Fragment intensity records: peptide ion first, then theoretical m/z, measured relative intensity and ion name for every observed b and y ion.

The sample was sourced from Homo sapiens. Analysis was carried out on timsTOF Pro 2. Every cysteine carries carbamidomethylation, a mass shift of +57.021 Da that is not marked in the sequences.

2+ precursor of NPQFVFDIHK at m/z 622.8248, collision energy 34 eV
212.10 24 b2
284.17 81 y2
340.16 65 b3
397.26 17 y3
487.23 8 b4
512.28 14 y4
586.30 19 b5
659.35 100 y5
733.37 19 b6
758.42 67 y6
848.39 7 b7
905.49 83 y7
961.48 8 b8
1033.55 16 y8
1130.60 7 y9

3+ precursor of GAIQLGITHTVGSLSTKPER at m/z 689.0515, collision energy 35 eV
242.15 70 b3
359.20 67 y6^2
370.21 61 b4
401.21 76 y3
483.29 62 b5
529.31 70 y4
537.30 30 y10^2
587.82 53 y11^2
618.34 13 b13^2
630.36 33 y5
656.35 54 y12^2
706.88 63 y13^2
717.39 28 y6
718.40 34 b15^2
754.45 58 b8
763.42 74 y14^2
791.93 62 y15^2
830.47 34 y7
848.47 100 y16^2
881.50 51 b18^2
891.50 17 b9
912.50 72 y17^2
917.51 70 y8
969.04 66 y18^2
974.53 66 y9
1073.59 34 y10
1091.62 13 b11
1174.64 53 y11
1311.70 32 y12

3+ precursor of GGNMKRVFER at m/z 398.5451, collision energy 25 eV
226.12 28 y3^2
304.16 44 y2
353.70 75 y5^2
417.75 65 y6^2
483.27 100 y7^2
540.29 61 y8^2
550.30 57 y4
568.80 57 y9^2
706.40 53 y5

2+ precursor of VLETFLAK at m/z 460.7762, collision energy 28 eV
218.15 60 y2
331.23 69 y3
478.30 37 y4
579.35 57 y5
708.39 76 y6
821.48 100 y7

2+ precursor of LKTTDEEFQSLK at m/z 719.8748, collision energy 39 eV
347.23 89 y3
559.31 100 b5
622.36 16 y5
751.40 68 y6
1096.52 17 y9
1179.55 21 b10
1197.56 19 y10
1325.66 38 y11

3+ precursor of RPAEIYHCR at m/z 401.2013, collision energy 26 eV
236.61 100 y3^2
335.15 48 y2
454.24 11 b4
472.21 58 y3
567.32 10 b5
635.27 10 y4
948.44 25 y7

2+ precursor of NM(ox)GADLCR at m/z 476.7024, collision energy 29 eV
335.15 100 y2
448.23 60 y3
563.26 72 y4
634.30 82 y5
691.32 47 y6